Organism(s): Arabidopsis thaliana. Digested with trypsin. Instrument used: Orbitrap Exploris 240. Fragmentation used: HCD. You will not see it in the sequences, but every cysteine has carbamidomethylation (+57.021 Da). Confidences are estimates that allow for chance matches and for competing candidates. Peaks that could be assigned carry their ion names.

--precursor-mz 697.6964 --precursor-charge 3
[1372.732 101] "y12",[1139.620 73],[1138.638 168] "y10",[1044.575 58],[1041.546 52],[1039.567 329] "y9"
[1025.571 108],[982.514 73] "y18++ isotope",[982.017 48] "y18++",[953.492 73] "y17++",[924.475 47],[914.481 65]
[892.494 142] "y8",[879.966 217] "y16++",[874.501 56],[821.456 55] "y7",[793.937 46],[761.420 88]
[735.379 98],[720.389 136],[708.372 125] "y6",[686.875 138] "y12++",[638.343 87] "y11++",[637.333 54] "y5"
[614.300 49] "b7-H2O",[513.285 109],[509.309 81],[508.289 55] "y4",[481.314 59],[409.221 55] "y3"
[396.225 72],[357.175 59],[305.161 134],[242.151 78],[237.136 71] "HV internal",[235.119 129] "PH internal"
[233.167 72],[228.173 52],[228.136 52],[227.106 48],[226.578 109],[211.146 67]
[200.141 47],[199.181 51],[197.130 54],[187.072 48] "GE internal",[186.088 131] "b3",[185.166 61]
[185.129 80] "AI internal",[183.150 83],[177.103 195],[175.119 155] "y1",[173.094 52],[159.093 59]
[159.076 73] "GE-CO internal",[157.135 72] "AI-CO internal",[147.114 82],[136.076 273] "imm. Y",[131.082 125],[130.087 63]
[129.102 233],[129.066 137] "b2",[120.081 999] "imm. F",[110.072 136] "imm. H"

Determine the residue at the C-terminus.
Residue: arginine (R).

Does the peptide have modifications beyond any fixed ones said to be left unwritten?
The answer is no.

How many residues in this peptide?
20 residues.

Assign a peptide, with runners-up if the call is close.
GAGFGELSPHVFAIAEVAYR (firm, 99%)

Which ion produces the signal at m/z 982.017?
m/z: 982.017 | Ion: y18++ | Description: the last 18 residues (GFGELSPHVFAIAEVAYR), charge 2+

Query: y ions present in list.
y1, y3, y4, y5, y6, y7, y8, y9, y10, y11, y12, y16, y17 and y18.

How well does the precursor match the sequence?
m/z calculated: 697.6935. Resulting error: +4.2 ppm.